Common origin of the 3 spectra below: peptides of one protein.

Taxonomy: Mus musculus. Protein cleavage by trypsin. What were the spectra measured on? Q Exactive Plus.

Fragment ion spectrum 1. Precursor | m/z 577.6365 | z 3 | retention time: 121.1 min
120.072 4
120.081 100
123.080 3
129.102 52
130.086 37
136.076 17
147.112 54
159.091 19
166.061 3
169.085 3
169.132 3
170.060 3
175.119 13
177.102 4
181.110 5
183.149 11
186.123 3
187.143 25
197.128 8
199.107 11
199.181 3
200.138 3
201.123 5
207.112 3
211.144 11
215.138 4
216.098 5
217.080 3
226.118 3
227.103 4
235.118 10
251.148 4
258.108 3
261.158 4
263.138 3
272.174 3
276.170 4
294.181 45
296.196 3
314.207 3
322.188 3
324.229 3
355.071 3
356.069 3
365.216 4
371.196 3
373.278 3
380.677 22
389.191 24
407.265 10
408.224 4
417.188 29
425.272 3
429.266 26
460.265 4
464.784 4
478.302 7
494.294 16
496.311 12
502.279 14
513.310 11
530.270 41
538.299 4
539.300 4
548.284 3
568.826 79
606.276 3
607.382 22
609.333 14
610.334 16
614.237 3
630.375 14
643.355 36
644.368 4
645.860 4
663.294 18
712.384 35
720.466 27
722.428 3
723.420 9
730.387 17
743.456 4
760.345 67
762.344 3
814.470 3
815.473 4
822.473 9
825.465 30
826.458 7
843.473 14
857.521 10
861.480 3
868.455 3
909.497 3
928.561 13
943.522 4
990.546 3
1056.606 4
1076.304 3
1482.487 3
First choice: PLLTAFSQLPGSENEK
Conf.: almost certain
Explained peaks: 147.112 [y1] | 606.276 [y5] | 663.294 [y6] | 760.345 [y7] | 380.677 [y7++] | 211.144 [b2] | 324.229 [b3] | 425.272 [b4] | 496.311 [b5] | 129.102 [y1-H2O] | 130.086 [y1-NH3] | 407.265 [b4-H2O] | 478.302 [b5-H2O] | 183.149 [a2] | 614.237 [int(PGSENE)] | 120.081 [F immonium]

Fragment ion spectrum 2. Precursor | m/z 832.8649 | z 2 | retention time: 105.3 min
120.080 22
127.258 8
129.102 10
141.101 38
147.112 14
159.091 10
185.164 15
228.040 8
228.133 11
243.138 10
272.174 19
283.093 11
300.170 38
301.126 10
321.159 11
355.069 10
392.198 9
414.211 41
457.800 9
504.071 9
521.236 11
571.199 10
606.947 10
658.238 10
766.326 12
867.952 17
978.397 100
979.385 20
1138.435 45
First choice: LWNLC[Carbamidomethyl]PDNMEAC[Propionamide]K
Conf.: highly likely
Explained peaks: 147.112 [y1] | 321.159 [y2] | 392.198 [y3] | 521.236 [y4] | 766.326 [y6] | 978.397 [y8] | 1138.435 [y9] | 300.170 [b2] | 414.211 [b3] | 129.102 [y1-H2O] | 272.174 [a2] | 228.133 [int(NL)] | 301.126 [int(WN)] | 159.091 [W immonium]

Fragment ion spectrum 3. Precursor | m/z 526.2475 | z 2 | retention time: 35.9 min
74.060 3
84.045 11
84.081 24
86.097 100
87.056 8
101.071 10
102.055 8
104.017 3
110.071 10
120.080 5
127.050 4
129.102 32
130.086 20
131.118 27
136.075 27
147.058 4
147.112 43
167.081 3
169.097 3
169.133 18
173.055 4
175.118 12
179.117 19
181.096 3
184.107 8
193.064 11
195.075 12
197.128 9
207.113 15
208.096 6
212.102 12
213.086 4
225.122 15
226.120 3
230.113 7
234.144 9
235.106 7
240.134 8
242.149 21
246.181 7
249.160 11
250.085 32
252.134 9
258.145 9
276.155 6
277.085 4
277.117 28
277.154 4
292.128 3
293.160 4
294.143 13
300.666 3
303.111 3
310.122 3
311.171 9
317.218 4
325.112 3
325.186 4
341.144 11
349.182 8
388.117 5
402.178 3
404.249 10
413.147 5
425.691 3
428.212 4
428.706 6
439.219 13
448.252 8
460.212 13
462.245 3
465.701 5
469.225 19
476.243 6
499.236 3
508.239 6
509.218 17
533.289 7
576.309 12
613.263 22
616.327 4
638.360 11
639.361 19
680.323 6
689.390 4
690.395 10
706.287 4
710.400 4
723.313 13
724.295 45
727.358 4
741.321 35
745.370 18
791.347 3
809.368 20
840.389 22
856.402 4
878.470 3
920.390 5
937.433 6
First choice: NPVQC[Propionamide]YEK
Conf.: highly likely
Explained peaks: 147.112 [y1] | 276.155 [y2] | 439.219 [y3] | 613.263 [y4] | 741.321 [y5] | 840.389 [y6] | 937.433 [y7] | 469.225 [y7++] | 212.102 [b2] | 311.171 [b3] | 129.102 [y1-H2O] | 130.086 [y1-NH3] | 258.145 [y2-H2O] | 723.313 [y5-H2O] | 724.295 [y5-NH3] | 195.075 [b2-NH3] | 293.160 [b3-H2O] | 294.143 [b3-NH3] | 87.056 [a1] | 184.107 [a2] | 325.186 [int(PVQ)] | 402.178 [int(VQC[Propionamide])] | 84.045 [E-H2O immonium] | 84.081 [K-NH3 immonium] | 101.071 [Q immonium] | 102.055 [E immonium] | 136.075 [Y immonium]

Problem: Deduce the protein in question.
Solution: THO complex subunit 1 (Thoc1, Q8R3N6).

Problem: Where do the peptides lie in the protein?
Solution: PLLTAFSQLPGSENEK (32-47), NPVQCYEK (247-254), LWNLCPDNMEACK (441-453).

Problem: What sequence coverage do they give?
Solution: 6% of the protein: 37 of 657 residues.